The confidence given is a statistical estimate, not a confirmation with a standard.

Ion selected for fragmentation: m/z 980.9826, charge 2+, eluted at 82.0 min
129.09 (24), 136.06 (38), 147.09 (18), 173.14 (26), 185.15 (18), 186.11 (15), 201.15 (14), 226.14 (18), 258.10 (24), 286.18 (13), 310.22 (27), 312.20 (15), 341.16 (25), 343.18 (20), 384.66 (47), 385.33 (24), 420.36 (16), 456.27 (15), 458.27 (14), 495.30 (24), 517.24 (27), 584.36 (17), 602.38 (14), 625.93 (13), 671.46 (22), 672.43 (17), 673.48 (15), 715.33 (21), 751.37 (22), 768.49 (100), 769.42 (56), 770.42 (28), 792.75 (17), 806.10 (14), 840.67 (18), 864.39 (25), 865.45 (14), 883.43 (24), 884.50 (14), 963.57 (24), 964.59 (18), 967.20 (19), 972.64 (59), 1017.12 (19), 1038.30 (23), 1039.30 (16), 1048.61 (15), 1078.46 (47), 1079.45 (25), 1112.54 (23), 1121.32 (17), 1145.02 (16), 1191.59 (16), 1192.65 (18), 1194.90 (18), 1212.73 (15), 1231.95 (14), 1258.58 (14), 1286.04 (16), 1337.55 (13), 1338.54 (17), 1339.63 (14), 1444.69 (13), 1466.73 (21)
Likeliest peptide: MRNDSFIVDLFQGQYK
Assignment confidence: confident, 99%
PTMs: none; Error: -0.3 ppm; Source protein: Ubiquitin carboxyl-terminal hydrolase 19 (Usp19, Q3UJD6); Location: 678-693
Assigned peaks:
129.09 24 y1-H2O
136.06 38 immonium Y
147.09 18 y1
173.14 26 none
185.15 18 none
186.11 15 none
201.15 14 none
226.14 18 none
258.10 24 none
286.18 13 none
310.22 27 y2
312.20 15 none
341.16 25 none
343.18 20 none
384.66 47 none
385.33 24 none
420.36 16 none
456.27 15 none
458.27 14 none
495.30 24 y4
517.24 27 b4
584.36 17 none
602.38 14 none
625.93 13 none
671.46 22 none
672.43 17 none
673.48 15 none
715.33 21 none
751.37 22 b6
768.49 100 none
769.42 56 none
770.42 28 y6
792.75 17 none
806.10 14 none
840.67 18 none
864.39 25 b7
865.45 14 none
883.43 24 y7
884.50 14 y7 isotope
963.57 24 b8
964.59 18 b8 isotope
967.20 19 none
972.64 59 none
1017.12 19 none
1038.30 23 none
1039.30 16 none
1048.61 15 none
1078.46 47 b9
1079.45 25 b9 isotope
1112.54 23 none
1121.32 17 none
1145.02 16 none
1191.59 16 b10
1192.65 18 y10-H2O
1194.90 18 none
1212.73 15 none
1231.95 14 none
1258.58 14 none
1286.04 16 none
1337.55 13 none
1338.54 17 b11
1339.63 14 b11 isotope
1444.69 13 y12
1466.73 21 b12

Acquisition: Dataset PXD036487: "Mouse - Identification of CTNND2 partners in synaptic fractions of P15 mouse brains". In terms of species, the sample is from Mus musculus. The study seeks binding partners of the synaptic protein CTNND2 (delta-catenin) in developing synapses. Synaptic membrane fractions from postnatal day 15 mouse brains were immunoprecipitated with an anti-CTNND2 antibody or control rabbit IgG, and the bound proteins were identified by LC-MS/MS. Brain subcellular fractionation gave CHAPS-solubilised synaptic membranes; co-IP used anti-CTNND2 or IgG cross-linked to protein G magnetic beads; on-bead trypsin/LysC digestion; C18 StageTip desalting; LC-MS/MS on an Orbitrap Fusion. Sample conditions: strain: Swiss; material: brain synaptic membrane fraction; time: postnatal day 15. Protease for the digest: trypsin. Spectra were acquired by HCD fragmentation; the instrument was Orbitrap Fusion. Fragment tolerance: 0.5 m/z.